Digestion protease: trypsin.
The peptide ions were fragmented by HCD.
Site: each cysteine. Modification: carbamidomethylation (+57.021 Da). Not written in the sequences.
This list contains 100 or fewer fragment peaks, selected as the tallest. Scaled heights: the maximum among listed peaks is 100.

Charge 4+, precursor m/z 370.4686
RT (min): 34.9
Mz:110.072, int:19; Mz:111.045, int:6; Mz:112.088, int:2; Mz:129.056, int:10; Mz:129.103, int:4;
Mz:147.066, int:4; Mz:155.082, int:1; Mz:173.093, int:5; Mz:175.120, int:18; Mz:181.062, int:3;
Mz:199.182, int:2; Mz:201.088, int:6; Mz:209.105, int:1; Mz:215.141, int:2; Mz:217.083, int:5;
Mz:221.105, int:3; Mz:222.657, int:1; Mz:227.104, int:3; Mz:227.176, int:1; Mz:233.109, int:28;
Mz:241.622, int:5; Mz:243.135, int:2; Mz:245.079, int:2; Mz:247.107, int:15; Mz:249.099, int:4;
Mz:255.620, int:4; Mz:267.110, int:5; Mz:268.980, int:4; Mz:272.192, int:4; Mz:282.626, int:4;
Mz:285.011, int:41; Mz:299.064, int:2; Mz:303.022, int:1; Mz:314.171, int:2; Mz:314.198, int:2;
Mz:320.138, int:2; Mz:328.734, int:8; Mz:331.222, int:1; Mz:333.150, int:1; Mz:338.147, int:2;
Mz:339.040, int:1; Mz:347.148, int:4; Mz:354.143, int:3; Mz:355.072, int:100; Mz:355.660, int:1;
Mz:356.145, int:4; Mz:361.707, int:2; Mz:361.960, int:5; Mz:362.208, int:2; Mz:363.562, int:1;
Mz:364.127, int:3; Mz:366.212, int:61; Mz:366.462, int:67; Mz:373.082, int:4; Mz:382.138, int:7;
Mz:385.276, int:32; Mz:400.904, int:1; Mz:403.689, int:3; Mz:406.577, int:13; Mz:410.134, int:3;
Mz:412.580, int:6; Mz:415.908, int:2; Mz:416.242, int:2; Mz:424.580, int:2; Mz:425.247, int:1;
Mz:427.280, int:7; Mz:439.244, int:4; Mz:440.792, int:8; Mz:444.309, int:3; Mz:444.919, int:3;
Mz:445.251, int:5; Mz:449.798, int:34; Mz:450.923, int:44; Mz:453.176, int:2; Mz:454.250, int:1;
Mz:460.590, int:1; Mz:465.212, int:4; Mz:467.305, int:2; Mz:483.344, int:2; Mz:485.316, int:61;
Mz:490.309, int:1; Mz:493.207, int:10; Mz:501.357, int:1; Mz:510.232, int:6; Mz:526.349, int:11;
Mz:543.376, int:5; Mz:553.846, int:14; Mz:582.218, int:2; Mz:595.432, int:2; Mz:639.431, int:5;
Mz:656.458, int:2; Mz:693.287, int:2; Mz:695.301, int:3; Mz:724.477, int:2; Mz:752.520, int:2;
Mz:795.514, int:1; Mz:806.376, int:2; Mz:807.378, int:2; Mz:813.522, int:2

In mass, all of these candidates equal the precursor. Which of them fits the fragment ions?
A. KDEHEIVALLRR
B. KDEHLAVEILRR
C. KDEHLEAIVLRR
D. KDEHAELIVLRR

The answer is D. The b and y ion matches total 11 for A, 10 for B, 14 for C and 17 for D.

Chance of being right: 99%
Peak identities: 110.072 -> H immonium | 112.088 -> R-NH3 immonium | 173.093 -> int. AE-CO | 175.120 -> y1 | 199.182 -> int. LI-CO | 201.088 -> int. AE | 209.105 -> int. HA | 215.141 -> int. EL-CO | 217.083 -> int. DE-CO | 222.657 -> y3²⁺ | 227.104 -> b2-NH3 | 227.176 -> int. LI | 243.135 -> int. EL | 245.079 -> int. DE | 247.107 -> b4-NH3²⁺ | 249.099 -> int. EH-H2O | 255.620 -> b4²⁺ | 267.110 -> int. EH | 272.192 -> y4²⁺ | 282.626 -> b5-NH3²⁺ | 314.171 -> int. AEL | 314.198 -> y2-NH3 | 320.138 -> int. EHA-H2O | 328.734 -> y5²⁺ | 331.222 -> y2 | 338.147 -> int. EHA | 347.148 -> b6-NH3²⁺ | 355.660 -> b6²⁺ | 356.145 -> b3-NH3 | 364.127 -> int. DEH-H2O | 366.212 -> precursor-NH3⁴⁺ | 366.462 -> precursor-NH3⁴⁺ M+1 | 382.138 -> int. DEH | 385.276 -> y6²⁺ | 403.689 -> b7-NH3²⁺ | 412.580 -> y10³⁺ | 427.280 -> y3-NH3 | 440.792 -> y7-H2O²⁺ | 444.309 -> y3 | 449.798 -> y7²⁺ | 450.923 -> y11³⁺ | 453.176 -> int. DEHA | 485.316 -> y8²⁺ | 493.207 -> b4-NH3 | 510.232 -> b4 | 526.349 -> y4-NH3 | 543.376 -> y4 | 553.846 -> y9²⁺ | 639.431 -> y5-NH3 | 656.458 -> y5 | 693.287 -> b6-NH3 | 752.520 -> y6-NH3 | 806.376 -> b7-NH3